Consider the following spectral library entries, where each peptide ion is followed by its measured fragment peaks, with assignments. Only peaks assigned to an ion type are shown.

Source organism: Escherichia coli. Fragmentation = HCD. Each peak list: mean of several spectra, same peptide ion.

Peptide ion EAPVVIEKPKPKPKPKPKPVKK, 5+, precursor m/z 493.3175
-----
173.092(25) = a2+
183.076(16) = b2-H2O+
280.129(10) = b3-H2O+
296.197(16) = internal-PVV
453.302(80) = y20^5
453.502(100) = y20^5 isotope
453.702(56) = y20^5 2nd isotope
453.903(17) = y20^5 3rd isotope
471.329(17) = y4+
533.025(21) = y14+++
573.886(14) = y10++
575.727(12) = y15+++
618.740(23) = y16+++
656.435(37) = y17+++
686.461(21) = y12++
689.457(45) = y18+++
696.476(13) = y6+
722.479(11) = y19+++
722.815(16) = y19+++ isotope
799.035(25) = y14++
921.623(10) = y8+
-----
Certainty: near certain, 99%

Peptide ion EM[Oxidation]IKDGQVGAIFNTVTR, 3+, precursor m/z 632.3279
-----
120.079(16) = F immonium
175.117(11) = y1+
259.072(11) = b2-H2O+
375.231(16) = y3+
476.277(14) = y4+
478.725(8) = b9-H2O++
590.318(48) = y5+
720.361(14) = y6-NH3+
737.385(100) = y6+
800.352(14) = b7-H2O+
818.368(13) = b7+
850.464(34) = y7+
921.502(14) = y8+
978.525(45) = y9+
1045.486(15) = b10+
-----
Certainty: near certain, 99%

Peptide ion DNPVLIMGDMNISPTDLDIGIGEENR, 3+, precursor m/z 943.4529
-----
169.134(33) = internal-PV-CO
175.119(31) = y1+
187.071(33) = internal-GE
197.129(29) = internal-PV
201.123(19) = internal-IS
230.077(29) = b2+
289.161(18) = y2+
310.212(22) = internal-PVL
316.113(18) = internal-GEE
327.131(28) = b3+
398.204(25) = a4+
426.198(65) = b4+
522.254(24) = b5-NH3+
539.282(56) = b5+
542.246(31) = internal-PTDLD
604.268(78) = y5+
652.368(37) = b6+
717.355(21) = y6+
774.374(100) = y7+
887.462(49) = y8+
888.453(23) = y8+ isotope
1002.484(41) = y9+
1115.571(24) = y10+
1428.698(49) = y13+
1515.731(28) = y14+
-----
Certainty: near certain, 99%